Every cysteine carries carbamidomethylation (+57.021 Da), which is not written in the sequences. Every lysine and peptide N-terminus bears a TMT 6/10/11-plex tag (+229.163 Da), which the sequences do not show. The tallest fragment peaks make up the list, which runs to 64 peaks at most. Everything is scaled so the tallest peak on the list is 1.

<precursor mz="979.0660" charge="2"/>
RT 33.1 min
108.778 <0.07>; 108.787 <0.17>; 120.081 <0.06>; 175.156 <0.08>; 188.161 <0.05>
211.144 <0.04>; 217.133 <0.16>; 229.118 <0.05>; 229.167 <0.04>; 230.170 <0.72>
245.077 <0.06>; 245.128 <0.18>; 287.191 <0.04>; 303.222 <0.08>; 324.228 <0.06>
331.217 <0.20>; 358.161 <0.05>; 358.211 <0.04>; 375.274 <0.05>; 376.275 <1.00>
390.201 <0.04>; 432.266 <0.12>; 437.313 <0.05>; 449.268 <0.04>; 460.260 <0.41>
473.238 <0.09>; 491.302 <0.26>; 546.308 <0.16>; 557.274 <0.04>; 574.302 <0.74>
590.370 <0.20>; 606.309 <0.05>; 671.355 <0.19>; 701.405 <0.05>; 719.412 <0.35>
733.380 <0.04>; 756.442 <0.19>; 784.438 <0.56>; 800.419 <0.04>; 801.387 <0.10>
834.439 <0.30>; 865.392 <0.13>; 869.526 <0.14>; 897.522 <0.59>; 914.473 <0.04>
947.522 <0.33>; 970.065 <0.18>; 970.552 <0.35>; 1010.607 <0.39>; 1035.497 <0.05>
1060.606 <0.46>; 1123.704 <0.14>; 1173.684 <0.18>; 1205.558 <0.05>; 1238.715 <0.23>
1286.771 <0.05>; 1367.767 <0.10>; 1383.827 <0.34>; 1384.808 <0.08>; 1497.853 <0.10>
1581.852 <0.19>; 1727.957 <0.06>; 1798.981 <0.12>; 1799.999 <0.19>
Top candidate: TENPLILIDEVDK, 0.99
Mass error: -0.5 ppm
Explained intensity: 80%
Bond coverage: 12 of 12
From protein: Lon protease homolog, mitochondrial (LONP1, A0A1D5NYJ2)
Position in protein: 562-574
Neutral mass: 1956.117 Da
Order not shown by the fragments: none
Matched peaks: PL internal (211.144); ID internal (229.118); intact tag (230.170); DE internal (245.077); a1 (303.222); PLI internal (324.228); b1 (331.217); IDE internal (358.161); y1 (376.275); a2 (432.266); PLIL internal (437.313); b2 (460.260); y2 (491.302); a3 (546.308); b3-17 (557.274); b3 (574.302); y3 (590.370); b4 (671.355); y4-18 (701.405); y4 (719.412); a5 (756.442); b5 (784.438); y5 (834.439); a6 (869.526); b6 (897.522); y6 (947.522); precursor-18^2+ (970.065); precursor-17^2+ (970.552); b7 (1010.607); y7 (1060.606); y8 (1173.684); b9 (1238.715); y9 (1286.771); b10 (1367.767); y10 (1383.827); b12 (1581.852)
Another precursor seems to contribute: SM(+15.99)AASGDLGSTPFLDEL, 2+, precursor 978.48. Ions: b4 (606.309); y6 (733.380); b7 (865.392); b9 (1035.497)

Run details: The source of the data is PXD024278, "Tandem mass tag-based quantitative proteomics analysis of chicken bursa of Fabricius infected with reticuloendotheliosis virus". Sample from Gallus gallus. Recorded for this sample: strain: specific-pathogen-free chicken; material: bursa of Fabricius; fraction: 5. Digestion of the proteins employed trypsin. Fragmentation was carried out by HCD, with Q Exactive Plus as the instrument.